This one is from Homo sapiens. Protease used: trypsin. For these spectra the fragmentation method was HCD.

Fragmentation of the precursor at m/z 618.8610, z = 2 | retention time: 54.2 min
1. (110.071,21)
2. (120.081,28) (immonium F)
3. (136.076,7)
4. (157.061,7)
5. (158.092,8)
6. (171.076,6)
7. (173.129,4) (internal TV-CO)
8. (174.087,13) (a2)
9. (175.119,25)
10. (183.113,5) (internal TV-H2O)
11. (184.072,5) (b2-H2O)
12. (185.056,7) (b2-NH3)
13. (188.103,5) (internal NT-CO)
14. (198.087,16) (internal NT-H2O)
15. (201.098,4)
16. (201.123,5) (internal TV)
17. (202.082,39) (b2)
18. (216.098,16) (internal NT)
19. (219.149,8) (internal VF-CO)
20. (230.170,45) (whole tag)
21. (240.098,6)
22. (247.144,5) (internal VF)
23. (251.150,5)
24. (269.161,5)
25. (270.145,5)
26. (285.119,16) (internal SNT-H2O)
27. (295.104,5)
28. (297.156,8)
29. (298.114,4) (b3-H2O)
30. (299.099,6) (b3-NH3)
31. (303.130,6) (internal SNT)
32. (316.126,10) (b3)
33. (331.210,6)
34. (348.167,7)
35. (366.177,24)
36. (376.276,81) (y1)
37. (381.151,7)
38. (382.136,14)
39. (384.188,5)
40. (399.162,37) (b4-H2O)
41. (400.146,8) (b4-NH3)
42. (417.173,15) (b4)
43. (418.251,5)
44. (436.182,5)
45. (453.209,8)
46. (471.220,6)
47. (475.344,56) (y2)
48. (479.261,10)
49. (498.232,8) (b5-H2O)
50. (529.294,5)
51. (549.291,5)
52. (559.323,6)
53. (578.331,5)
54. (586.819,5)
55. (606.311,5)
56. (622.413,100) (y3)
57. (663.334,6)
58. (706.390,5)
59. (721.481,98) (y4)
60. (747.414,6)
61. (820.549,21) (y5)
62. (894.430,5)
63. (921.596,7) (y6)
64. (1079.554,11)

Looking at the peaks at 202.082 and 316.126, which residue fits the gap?
The match is asparagine (N): gap 114.044, residue mass 114.043.

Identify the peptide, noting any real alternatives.
1) NSNTVVFVK(tmt) 99%